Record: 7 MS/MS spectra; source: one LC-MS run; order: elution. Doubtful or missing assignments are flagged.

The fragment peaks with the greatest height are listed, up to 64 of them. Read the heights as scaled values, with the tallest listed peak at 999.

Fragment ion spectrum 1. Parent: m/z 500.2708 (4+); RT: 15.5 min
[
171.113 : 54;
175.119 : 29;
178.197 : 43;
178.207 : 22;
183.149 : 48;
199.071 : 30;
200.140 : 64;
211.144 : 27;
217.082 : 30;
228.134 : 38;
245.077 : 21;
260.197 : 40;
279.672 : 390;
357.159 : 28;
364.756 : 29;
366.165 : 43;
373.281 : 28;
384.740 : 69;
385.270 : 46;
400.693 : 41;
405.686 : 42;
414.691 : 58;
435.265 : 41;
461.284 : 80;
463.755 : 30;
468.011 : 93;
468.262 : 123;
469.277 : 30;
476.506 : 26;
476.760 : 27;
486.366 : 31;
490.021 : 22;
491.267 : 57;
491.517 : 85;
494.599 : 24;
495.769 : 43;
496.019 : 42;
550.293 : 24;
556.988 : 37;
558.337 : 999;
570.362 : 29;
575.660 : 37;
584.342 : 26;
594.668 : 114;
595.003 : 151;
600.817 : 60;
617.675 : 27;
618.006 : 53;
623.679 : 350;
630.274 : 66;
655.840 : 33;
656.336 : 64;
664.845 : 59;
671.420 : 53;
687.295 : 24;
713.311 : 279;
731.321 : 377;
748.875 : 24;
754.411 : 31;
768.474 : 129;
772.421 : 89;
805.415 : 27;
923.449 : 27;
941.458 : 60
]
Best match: (ac)-SSGGPKGGKNNDENKIIIK
Reliability: 0.90
Chemical formula: C84H144N26O30
Precursor error: -0.0 ppm
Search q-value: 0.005
Stretches of unproven order: G4-E13, N14-K15, I18-K19
Matched peaks: [(199.071, "b2-H2O"), (217.082, "b2"), (260.197, "y2"), (364.756, "y6 2+"), (373.281, "y3"), (468.011, "y18 4+"), (468.262, "y18 4+ M+1"), (486.366, "y4"), (495.769, "p-H2O 4+"), (496.019, "p-NH3 4+"), (575.660, "y16 3+"), (594.668, "y17 3+"), (595.003, "y17 3+ M+1"), (623.679, "y18 3+")]

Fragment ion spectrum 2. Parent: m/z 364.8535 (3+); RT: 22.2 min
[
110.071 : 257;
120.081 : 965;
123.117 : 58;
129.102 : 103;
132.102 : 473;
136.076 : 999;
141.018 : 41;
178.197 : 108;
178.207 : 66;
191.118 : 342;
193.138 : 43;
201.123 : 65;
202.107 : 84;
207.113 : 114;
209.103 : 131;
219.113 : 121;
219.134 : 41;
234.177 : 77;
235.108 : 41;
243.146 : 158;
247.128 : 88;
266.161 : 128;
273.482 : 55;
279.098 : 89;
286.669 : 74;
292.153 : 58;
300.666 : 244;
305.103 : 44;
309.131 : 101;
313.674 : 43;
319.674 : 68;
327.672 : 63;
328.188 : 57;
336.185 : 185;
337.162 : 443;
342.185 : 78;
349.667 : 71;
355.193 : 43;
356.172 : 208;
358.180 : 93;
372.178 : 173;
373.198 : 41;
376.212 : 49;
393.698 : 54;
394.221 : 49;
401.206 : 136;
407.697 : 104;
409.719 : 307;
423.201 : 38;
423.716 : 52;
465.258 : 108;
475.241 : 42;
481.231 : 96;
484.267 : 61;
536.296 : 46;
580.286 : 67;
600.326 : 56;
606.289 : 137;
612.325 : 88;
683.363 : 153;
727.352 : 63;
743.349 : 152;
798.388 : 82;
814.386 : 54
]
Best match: FAHKQAYDL
Reliability: 0.98
Chemical formula: C51H73N13O14
Precursor error: -1.2 ppm
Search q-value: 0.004
Stretches of unproven order: F1-A2
Matched peaks: [(110.071, "imm. H"), (120.081, "imm. F"), (132.102, "y1"), (136.076, "imm. Y"), (191.118, "a2"), (207.113, "int. AY-CO"), (209.103, "int. AH"), (219.113, "b2"), (235.108, "int. AY"), (247.128, "y2"), (266.161, "int. HK"), (279.098, "int. YD"), (292.153, "y7 3+"), (342.185, "b6 2+"), (356.172, "b3"), (394.221, "int. HKQ"), (423.716, "b7 2+"), (465.258, "int. AHKQ"), (481.231, "y4"), (484.267, "b4"), (612.325, "b5"), (683.363, "b6")]

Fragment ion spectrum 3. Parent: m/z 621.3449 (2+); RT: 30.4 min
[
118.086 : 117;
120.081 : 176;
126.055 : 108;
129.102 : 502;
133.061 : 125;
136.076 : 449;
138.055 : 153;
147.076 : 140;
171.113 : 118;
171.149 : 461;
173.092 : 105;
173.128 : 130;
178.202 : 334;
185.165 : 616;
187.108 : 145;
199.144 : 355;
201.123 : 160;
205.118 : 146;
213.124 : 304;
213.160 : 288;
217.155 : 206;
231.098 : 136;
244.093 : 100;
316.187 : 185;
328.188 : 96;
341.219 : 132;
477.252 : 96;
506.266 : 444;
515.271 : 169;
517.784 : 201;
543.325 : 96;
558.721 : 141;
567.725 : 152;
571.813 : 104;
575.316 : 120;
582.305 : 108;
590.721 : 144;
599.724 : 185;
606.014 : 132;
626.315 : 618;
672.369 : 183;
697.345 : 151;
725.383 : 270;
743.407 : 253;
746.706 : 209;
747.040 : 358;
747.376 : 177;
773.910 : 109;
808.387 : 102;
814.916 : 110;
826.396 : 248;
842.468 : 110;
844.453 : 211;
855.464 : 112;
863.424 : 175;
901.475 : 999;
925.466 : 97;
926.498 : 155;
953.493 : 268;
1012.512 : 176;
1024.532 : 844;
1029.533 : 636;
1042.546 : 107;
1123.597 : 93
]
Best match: VIQGTAERAPSL
Reliability: 0.99
Chemical formula: C53H92N16O18
Precursor error: -1.9 ppm
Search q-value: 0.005
Protein: Chlorophyll a-b binding protein, chloroplastic (LOC112278009, A0A2K1ICT3)
Position in protein: 286-297
Stretches of unproven order: P10-L12
Matched peaks: [(185.165, "a2"), (201.123, "y2-H2O"), (213.160, "b2"), (316.187, "y3"), (341.219, "b3"), (506.266, "y10-H2O 2+"), (515.271, "y10 2+"), (543.325, "y5"), (571.813, "y11 2+"), (672.369, "y6"), (743.407, "y7"), (844.453, "y8"), (855.464, "b8"), (901.475, "y9"), (926.498, "b9"), (1012.512, "y10-NH3"), (1029.533, "y10")]

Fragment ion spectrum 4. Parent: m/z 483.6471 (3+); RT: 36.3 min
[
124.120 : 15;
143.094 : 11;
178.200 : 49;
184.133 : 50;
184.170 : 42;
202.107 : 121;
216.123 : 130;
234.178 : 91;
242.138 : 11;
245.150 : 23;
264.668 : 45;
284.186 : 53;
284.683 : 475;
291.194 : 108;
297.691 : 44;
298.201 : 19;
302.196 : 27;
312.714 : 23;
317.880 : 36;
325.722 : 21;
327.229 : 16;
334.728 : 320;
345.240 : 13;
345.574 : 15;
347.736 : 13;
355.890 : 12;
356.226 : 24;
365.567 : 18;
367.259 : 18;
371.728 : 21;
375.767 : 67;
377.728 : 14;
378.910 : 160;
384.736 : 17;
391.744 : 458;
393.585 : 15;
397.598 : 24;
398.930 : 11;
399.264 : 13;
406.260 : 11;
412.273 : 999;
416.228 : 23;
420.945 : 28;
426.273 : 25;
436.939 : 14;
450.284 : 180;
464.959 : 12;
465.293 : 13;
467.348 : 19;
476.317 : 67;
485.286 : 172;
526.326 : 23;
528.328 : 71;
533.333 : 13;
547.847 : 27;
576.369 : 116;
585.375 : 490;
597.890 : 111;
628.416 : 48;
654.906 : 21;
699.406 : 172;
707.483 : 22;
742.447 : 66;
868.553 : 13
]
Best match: none found

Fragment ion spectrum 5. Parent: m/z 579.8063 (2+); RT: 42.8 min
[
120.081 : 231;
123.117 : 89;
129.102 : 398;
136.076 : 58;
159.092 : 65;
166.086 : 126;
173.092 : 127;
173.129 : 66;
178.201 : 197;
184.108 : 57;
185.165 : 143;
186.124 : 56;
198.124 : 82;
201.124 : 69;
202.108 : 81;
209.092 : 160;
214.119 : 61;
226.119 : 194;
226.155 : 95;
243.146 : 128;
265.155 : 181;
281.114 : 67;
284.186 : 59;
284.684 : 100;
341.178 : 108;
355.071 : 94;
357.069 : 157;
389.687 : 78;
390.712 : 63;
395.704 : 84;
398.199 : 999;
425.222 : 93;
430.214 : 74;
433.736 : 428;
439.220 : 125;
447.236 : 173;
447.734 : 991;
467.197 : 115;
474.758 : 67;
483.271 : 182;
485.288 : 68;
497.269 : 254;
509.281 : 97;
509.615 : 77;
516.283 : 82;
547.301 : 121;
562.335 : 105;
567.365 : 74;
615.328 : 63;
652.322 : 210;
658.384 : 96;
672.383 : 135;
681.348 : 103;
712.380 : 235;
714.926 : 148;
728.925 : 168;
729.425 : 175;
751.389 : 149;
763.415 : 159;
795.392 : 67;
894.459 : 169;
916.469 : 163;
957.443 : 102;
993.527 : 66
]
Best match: NKGFPHNVVF
Reliability: 0.95
Chemical formula: C55H79N15O13
Precursor error: -0.1 ppm
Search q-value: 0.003
Stretches of unproven order: N1-K2, G3-F4
Matched peaks: [(120.081, "imm. F"), (166.086, "y1"), (186.124, "int. KG"), (214.119, "int. NV"), (226.119, "b2-NH3"), (243.146, "b2"), (265.155, "y2"), (341.178, "b6 2+"), (389.687, "b7-NH3 2+"), (398.199, "b7 2+"), (430.214, "b4-NH3"), (439.220, "b8-NH3 2+"), (447.236, "b4"), (447.734, "b8 2+"), (497.269, "b9 2+"), (547.301, "int. PHNVV"), (615.328, "y5"), (681.348, "b6"), (712.380, "y6"), (795.392, "b7"), (894.459, "b8"), (916.469, "y8"), (993.527, "b9")]

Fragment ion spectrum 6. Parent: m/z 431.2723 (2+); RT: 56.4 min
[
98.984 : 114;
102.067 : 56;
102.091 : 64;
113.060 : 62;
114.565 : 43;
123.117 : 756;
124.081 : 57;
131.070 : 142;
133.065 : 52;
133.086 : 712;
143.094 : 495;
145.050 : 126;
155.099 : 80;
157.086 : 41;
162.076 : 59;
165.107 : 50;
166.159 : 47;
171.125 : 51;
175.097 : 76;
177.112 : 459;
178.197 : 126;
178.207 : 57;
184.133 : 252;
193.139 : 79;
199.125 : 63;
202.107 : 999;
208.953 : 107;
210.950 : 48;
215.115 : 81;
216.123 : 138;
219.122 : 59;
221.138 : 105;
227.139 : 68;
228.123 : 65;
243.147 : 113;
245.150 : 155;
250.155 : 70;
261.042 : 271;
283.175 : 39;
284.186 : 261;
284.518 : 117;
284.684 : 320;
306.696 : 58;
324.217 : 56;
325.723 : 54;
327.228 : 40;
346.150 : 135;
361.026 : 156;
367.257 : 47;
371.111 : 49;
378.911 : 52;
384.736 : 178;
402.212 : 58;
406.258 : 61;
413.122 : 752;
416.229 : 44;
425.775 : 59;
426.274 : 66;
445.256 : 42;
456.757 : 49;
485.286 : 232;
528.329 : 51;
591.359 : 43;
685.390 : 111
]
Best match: unidentified

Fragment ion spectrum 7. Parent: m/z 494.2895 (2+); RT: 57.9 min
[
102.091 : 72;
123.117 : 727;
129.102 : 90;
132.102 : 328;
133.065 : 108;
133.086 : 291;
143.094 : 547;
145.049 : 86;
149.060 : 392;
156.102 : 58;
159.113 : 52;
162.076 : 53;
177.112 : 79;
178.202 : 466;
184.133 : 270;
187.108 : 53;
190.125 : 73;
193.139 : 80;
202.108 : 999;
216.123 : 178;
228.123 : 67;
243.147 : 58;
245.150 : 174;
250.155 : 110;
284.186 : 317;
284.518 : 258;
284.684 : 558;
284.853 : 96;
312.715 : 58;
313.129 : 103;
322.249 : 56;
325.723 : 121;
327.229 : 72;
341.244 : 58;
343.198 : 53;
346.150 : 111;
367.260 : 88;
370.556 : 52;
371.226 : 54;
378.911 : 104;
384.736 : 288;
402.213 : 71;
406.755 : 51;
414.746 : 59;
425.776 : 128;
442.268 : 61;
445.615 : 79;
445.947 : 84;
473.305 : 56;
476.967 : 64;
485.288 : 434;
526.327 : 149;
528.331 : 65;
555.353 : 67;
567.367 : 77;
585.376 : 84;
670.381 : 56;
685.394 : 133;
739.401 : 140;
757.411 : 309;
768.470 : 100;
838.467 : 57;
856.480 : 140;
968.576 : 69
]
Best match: VKDVLDSVL
Reliability: 0.95
Chemical formula: C44H78N10O15
Precursor error: -0.4 ppm
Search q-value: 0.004
Protein: Dermcidin (DCD, P81605)
Position in protein: 102-110
Stretches of unproven order: V1-D3
Matched peaks: [(132.102, "y1"), (343.198, "b3"), (442.268, "b4"), (485.288, "p-H2O 2+"), (555.353, "b5"), (670.381, "b6"), (739.401, "b7-H2O"), (757.411, "b7"), (838.467, "b8-H2O"), (856.480, "b8")]

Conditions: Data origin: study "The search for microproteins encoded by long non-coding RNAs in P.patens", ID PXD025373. Taxon: Physcomitrium patens. The sample: material: gametophore; extract: endogenous peptides. Measurement was carried out with no protease digestion. Instrument: Q Exactive HF (fragmentation by HCD).